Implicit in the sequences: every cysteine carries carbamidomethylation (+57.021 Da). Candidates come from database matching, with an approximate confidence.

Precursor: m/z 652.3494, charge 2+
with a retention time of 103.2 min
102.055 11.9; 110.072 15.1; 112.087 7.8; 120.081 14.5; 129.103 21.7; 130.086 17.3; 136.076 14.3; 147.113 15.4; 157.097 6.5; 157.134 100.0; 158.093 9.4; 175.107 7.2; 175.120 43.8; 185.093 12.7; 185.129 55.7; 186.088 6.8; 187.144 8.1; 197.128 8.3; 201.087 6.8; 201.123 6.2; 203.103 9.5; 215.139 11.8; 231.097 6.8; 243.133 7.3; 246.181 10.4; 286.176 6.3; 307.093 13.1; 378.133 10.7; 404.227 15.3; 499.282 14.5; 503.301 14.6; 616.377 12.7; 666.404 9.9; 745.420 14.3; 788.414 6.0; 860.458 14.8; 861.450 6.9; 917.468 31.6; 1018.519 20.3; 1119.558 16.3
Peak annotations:
y1: 175.120
y3: 404.227
y4: 503.301
y5: 616.377
y6: 745.420
y7: 860.458
y8: 917.468
y9: 1018.519
y10: 1119.558
b2: 185.129
b3: 286.176
y1-NH3: 158.093
a2: 157.134
internal-TT-CO: 175.107
internal-TT-H2O: 185.093
internal-LT-CO: 187.144
internal-LT-H2O: 197.128
internal-TT: 203.103
internal-LT: 215.139
internal-EL: 243.133
imm. E: 102.055
imm. R-NH3: 112.087
Putative peptide: ALTTGDELVQTR (confident)
Monoisotopic mass: 1302.6779 Da
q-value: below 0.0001
Neutral mass: 1302.684 Da
Stretches of unproven order: A1-L2, Q10-T11

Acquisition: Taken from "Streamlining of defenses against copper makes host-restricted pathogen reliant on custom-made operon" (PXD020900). Taxon: Bordetella bronchiseptica. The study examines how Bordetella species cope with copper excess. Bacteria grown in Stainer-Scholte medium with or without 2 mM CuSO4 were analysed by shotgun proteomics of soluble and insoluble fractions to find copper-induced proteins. Sample details: material: cells; medium: Stainer-Scholte medium. Protein digestion was performed with trypsin. Acquisition was done on Q Exactive.